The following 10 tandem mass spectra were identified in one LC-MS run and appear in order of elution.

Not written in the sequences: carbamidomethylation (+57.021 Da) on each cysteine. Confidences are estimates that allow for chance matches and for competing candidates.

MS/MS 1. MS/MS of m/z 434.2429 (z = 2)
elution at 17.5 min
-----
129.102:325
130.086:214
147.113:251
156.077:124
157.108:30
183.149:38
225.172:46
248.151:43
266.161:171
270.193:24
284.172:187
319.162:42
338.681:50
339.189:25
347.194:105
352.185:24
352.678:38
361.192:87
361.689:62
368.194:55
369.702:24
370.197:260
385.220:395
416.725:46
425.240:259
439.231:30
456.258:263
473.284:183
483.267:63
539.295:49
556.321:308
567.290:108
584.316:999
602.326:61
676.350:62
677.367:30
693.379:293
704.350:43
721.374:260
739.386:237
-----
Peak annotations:
147.113  y1 +K
284.172  y2 +H
483.267  y4 +AQ
270.193  b2 +RI
385.220  b3 +D
456.258  b4 +A
584.316  b5 +Q
721.374  b6 +H
361.192  b6²⁺
129.102  y1-H2O
130.086  y1-NH3
266.161  y2-H2O
368.194  b3-NH3
439.231  b4-NH3
567.290  b5-NH3
704.350  b6-NH3
352.185  b6-H2O²⁺
352.678  b6-NH3²⁺
556.321  a5
693.379  a6
425.240  precursor-H2O²⁺
ID: RIDAQHK (confidence 99%)
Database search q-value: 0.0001; Order taken from the database: R1-I2

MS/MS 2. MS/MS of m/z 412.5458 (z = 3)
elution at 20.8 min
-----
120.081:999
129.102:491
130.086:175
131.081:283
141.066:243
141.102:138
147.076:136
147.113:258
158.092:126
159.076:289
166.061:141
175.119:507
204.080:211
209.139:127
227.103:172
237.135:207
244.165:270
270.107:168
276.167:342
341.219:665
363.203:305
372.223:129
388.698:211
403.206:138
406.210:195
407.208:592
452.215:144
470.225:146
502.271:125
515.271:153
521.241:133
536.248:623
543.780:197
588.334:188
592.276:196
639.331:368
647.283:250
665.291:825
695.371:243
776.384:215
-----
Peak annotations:
147.113  y1 +K
244.165  y2 +P
341.219  y3 +P
695.371  y6 +PEQ
129.102  y1-H2O
130.086  y1-NH3
141.102  a2
ID: APEKDPEQPPK (confidence 90%)
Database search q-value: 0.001; Order taken from the database: A1-D5, P6-Q8

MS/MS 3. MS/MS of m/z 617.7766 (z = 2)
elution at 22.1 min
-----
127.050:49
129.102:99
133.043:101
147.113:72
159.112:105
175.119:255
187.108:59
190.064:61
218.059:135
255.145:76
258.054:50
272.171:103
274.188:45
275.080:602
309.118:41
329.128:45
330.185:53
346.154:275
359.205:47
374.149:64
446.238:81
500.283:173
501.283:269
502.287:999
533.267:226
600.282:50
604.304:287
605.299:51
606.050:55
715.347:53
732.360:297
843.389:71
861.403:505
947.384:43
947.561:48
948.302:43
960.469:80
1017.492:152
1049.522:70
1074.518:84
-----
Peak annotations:
175.119  y1 +R
272.171  y2 +P
359.205  y3 +S
446.238  y4 +S
533.267  y5 +S
604.304  y6 +A
732.360  y7 +Q
861.403  y8 +E
960.469  y9 +V
1017.492  y10 +G
1074.518  y11 +G
218.059  b2 +CG
275.080  b3 +G
374.149  b4 +V
255.145  y2-NH3
843.389  y8-H2O
133.043  a1
190.064  a2
346.154  a4
ID: CGGVEQASSSPR (confidence 99%)
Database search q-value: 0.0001; Order taken from the database: none

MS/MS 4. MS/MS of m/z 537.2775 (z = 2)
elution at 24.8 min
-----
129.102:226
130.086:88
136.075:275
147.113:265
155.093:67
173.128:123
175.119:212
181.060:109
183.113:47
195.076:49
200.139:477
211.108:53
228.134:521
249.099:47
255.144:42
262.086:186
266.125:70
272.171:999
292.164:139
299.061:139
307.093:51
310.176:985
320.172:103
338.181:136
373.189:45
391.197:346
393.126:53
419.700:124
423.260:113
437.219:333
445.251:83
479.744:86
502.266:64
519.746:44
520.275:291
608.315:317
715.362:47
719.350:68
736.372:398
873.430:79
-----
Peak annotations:
175.119  y1 +R
445.251  y4 +AAQ
608.315  y5 +Y
736.372  y6 +Q
873.430  y7 +H
437.219  y7²⁺
338.181  b3 +SLH
719.350  y6-NH3
183.113  b2-H2O
320.172  b3-H2O
173.128  a2
136.075  imm Y
ID: SLHQYAAQR (confidence 99%)
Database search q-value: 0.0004; Order taken from the database: S1-L2, A6-Q8

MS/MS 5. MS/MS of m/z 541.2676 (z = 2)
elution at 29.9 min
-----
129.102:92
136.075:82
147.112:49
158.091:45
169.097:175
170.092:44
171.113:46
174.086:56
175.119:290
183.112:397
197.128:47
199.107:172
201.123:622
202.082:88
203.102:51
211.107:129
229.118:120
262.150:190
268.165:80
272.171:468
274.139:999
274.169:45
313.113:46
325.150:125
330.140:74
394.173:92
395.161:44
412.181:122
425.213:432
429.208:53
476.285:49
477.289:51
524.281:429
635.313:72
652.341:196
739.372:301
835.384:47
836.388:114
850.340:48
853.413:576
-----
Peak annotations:
175.119  y1 +R
262.150  y2 +S
425.213  y3 +Y
524.281  y4 +V
652.341  y5 +Q
739.372  y6 +S
853.413  y7 +N
229.118  b2 +EV
158.091  y1-NH3
635.313  y5-NH3
836.388  y7-NH3
211.107  b2-H2O
325.150  b3-H2O
412.181  b4-H2O
201.123  a2
174.086  int(NS-CO)
202.082  int(NS)
330.140  int(NSQ)
429.208  int(VNSQ)
136.075  imm Y
ID: EVNSQVYSR (confidence 99%)
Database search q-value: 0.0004; Order taken from the database: E1-V2

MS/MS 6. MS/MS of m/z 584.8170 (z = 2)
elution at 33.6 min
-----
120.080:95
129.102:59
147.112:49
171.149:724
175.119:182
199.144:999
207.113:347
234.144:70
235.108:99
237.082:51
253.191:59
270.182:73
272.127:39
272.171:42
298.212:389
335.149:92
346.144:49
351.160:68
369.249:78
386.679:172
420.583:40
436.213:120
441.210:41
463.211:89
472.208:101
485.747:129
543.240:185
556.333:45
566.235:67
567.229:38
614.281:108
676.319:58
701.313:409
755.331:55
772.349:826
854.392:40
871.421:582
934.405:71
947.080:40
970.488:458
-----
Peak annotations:
175.119  y1 +R
335.149  y2 +C
472.208  y3 +H
543.240  y4 +A
614.281  y5 +A
701.313  y6 +S
351.160  y6²⁺
772.349  y7 +A
386.679  y7²⁺
871.421  y8 +V
436.213  y8²⁺
970.488  y9 +V
485.747  y9²⁺
199.144  b2 +VV
298.212  b3 +V
854.392  y8-NH3
171.149  a2
270.182  int(VVA)
369.249  int(VVVA)
ID: VVVVASAAHCR (confidence 99%)
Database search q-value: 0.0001; Order taken from the database: none

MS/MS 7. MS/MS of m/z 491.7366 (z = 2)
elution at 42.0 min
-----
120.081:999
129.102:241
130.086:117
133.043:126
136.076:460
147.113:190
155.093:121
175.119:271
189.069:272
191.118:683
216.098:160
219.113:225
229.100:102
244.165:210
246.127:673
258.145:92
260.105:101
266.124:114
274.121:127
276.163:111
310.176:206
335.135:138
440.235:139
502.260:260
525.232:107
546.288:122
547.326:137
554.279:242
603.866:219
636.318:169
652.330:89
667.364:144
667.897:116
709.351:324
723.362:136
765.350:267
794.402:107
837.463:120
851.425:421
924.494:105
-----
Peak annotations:
147.113  y1 +K
310.176  y2 +Y
652.330  y5 +DNI
723.362  y6 +A
794.402  y7 +A
851.425  y8 +G
189.069  b2 +MG
260.105  b3 +A
129.102  y1-H2O
130.086  y1-NH3
136.076  imm Y
ID: MGAADNIYK (confidence 99%)
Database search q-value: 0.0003; Order taken from the database: D5-I7

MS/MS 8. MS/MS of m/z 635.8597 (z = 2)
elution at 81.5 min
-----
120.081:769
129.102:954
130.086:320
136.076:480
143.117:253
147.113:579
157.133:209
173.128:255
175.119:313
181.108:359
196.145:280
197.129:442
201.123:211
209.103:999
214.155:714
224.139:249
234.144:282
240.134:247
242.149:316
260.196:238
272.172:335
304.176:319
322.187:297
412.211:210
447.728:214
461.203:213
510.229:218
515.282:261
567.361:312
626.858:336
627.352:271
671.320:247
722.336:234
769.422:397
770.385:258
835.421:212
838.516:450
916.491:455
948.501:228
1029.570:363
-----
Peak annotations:
147.113  y1 +K
260.196  y2 +L
567.361  y5 +HAV
769.422  y7 +SD
916.491  y8 +F
1029.570  y9 +L
242.149  b2 +QL
129.102  y1-H2O
130.086  y1-NH3
224.139  b2-H2O
412.211  b7-H2O²⁺
447.728  b8-H2O²⁺
214.155  a2
626.858  precursor-H2O²⁺
627.352  precursor-NH3²⁺
181.108  int(HA-CO)
209.103  int(HA)
120.081  imm F
ID: QLLFSDHAVLK (confidence 99%)
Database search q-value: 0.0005; Order taken from the database: Q1-L2, S5-D6, H7-V9

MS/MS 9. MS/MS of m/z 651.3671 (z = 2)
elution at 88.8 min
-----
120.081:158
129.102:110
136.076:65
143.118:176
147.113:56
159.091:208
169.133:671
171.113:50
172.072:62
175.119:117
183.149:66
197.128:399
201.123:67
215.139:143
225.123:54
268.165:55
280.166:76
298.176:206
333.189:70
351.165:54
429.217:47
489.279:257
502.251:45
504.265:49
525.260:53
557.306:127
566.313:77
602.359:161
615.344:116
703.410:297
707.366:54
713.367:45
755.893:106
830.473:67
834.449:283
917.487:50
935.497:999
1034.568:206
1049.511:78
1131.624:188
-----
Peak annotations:
175.119  y1 +R
333.189  y3 +GT
489.279  y5 +GV
602.359  y6 +I
703.410  y7 +T
834.449  y8 +M
935.497  y9 +T
1034.568  y10 +V
1131.624  y11 +P
566.313  y11²⁺
171.113  b2 +GI
268.165  b3 +P
917.487  y9-H2O
557.306  y11-H2O²⁺
143.118  a2
169.133  int(PV-CO)
197.128  int(PV)
201.123  int(VT)
215.139  int(TI)
280.166  int(PVT-H2O)
298.176  int(PVT)
429.217  int(PVTM)
ID: GIPVTMTIGVGTR (confidence 99%)
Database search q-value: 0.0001; Order taken from the database: G1-I2, G9-V10, G11-T12

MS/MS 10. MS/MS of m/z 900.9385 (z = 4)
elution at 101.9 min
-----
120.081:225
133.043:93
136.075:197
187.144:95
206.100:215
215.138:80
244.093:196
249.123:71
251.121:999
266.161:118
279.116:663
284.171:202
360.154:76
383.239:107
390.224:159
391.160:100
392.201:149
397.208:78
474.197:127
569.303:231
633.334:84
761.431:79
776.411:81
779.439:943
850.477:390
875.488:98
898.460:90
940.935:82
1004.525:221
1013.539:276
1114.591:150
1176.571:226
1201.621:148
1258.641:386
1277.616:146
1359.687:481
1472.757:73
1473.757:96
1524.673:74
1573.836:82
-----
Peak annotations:
284.171  y2 +HK
383.239  y3 +V
569.303  y5 +GE
779.439  y7 +PI
390.224  y7²⁺
850.477  y8 +A
1013.539  y9 +Y
1114.591  y10 +T
1201.621  y11 +S
1258.641  y12 +G
1359.687  y13 +T
279.116  b2 +MF
392.201  b3 +I
776.411  b6 +LDR
1004.525  b8 +VE
1176.571  b10 +GD
1277.616  b11 +T
1524.673  b13 +CS
940.935  b16²⁺ +LNE
266.161  y2-H2O
761.431  y7-H2O
251.121  a2
187.144  int(TI-CO)
215.138  int(TI)
244.093  int(NE)
249.123  int(FT)
391.160  int(NEF)
397.208  int(PIGE)
633.334  int(PIGEVH)
120.081  imm F
133.043  imm C(cam)
136.075  imm Y
ID: MFILDRVEGDTCSLNEFTITGSTYAPIGEVHK (confidence 99%)
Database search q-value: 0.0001; Order taken from the database: M1-F2, L4-R6, V7-E8, G9-D10, C12-S13, L14-E16, F17-I19, P26-I27, G28-E29, H31-K32

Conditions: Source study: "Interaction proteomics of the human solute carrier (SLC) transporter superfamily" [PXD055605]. Derived from Homo sapiens. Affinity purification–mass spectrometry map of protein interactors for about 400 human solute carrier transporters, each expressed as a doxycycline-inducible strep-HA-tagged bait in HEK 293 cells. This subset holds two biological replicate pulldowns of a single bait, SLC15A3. The sample: strain: HEK 293 Jump In T-REx; material: cells; genotype: overexpression of strep-HA-tagged SLC15A3; treatment: doxycycline induction; dose: 1 µg/mL doxycycline; time: 24 h induction; medium: high-glucose DMEM with 10% FBS; extract: StrepTactin affinity purification. Peptides were generated by digestion with trypsin. The fragmentation method was HCD, and the measurements were made on Q Exactive.